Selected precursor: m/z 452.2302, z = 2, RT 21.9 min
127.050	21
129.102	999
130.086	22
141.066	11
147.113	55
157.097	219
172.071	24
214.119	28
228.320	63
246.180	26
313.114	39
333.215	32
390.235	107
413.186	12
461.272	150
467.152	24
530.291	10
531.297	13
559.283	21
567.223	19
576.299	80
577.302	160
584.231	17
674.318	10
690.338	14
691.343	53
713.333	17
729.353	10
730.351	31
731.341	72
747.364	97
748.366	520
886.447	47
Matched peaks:
  147.113 y1
  246.180 y2
  333.215 y3
  390.235 y4
  461.272 y5
  576.299 y6
  690.338 y7
  747.364 y8
  157.097 b2
  214.119 b3
  130.086 y1-NH3
  729.353 y8-H2O
  129.102 a2
  172.071 int GN
Ranking:
1. GVGNDAGSVK (confident)
Calculated monoisotopic mass: 902.4458 Da; Matched intensity: 62%; Bonds covered: 8 of 9; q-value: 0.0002; From protein: PilA1 (pilA1, D4P893); Location: 120-129; Taxon: Kingella kingae; Order not fixed by the main ion series: G1-V2

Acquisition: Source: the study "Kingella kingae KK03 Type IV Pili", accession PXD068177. Sample organism: Kingella kingae PYKK081. Conditions of this sample: strain: KK03; genotype: wild type; material: purified type IV pili; medium: chocolate agar. Proteins were subjected to digestion with trypsin. The mass spectrometer was Orbitrap Exploris 480.